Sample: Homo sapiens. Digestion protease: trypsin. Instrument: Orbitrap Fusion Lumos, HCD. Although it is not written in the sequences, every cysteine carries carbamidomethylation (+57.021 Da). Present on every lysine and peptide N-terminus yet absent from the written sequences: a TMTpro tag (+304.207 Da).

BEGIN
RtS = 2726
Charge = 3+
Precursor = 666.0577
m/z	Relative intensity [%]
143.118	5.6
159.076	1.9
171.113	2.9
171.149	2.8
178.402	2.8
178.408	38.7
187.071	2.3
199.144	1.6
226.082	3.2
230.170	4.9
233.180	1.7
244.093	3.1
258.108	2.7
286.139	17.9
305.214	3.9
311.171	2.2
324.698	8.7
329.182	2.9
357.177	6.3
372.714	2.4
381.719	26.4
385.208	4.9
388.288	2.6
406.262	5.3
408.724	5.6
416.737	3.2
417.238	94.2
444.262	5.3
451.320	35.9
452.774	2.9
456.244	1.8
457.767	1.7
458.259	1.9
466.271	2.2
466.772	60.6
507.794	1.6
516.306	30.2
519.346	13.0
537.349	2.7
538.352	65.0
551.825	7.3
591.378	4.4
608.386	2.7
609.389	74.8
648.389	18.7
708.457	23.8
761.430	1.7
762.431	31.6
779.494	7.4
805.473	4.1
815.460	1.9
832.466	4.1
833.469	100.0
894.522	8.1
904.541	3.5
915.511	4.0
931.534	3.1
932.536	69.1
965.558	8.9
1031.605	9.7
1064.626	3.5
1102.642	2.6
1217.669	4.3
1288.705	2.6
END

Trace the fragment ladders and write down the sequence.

Neutral precursor mass: 1995.151 Da, from m/z 666.0577 at charge 3+.

The y ions, taken from the C-terminus, build up from water plus a proton (19.018):
y1 451.320: +432.302 = K(+304.21)
y2 538.352: +87.032 = S
y3 609.389: +71.037 = A
y4 708.457: +99.068 = V
y5 779.494: +71.037 = A
y6 894.522: +115.028 = D
y7 965.558: +71.036 = A
y8 1064.626: +99.068 = V
Between the last y ion and the whole peptide (MH+): 931.53 = a gap of unknown composition

For the b series, read from the N-terminus and start from a proton (1.007):
b1 406.262: +405.255 = T with the terminal +304.21
b2 519.346: +113.084 = L/I
b3 648.389: +129.043 = E
b4 762.431: +114.042 = N
b5 833.469: +71.038 = A
b6 932.536: +99.067 = V
b7 1031.605: +99.069 = V
b8 1102.642: +71.037 = A
b9 1217.669: +115.027 = D
b10 1288.705: +71.036 = A

This spectrum was matched to TLENAVVADAVASK, which has a computed mass of 1995.150 Da. The mass differences alone cannot distinguish L from I.

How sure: secure
Peaks accounted for: int. AV-CO (143.118) | int. AS (159.076) | int. AV (171.113) | int. VV-CO (171.149) | int. AD (187.071) | int. VV (199.144) | int. EN-H2O (226.082) | int. EN (244.093) | int. ADA (258.108) | int. VAD (286.139) | cleaved tag (305.214) | int. AVAS (329.182) | int. LEN (357.177) | int. VVAD (385.208) | b1 (406.262) | y1 (451.320) | b2 (519.346) | y2 (538.352) | y3-H2O (591.378) | y3 (609.389) | b3 (648.389) | y4 (708.457) | b4 (762.431) | y5 (779.494) | a5 (805.473) | b5-H2O (815.460) | b5 (833.469) | y6 (894.522) | a6 (904.541) | b6-NH3 (915.511) | b6 (932.536) | y7 (965.558) | b7 (1031.605) | y8 (1064.626) | b8 (1102.642) | b9 (1217.669) | b10 (1288.705)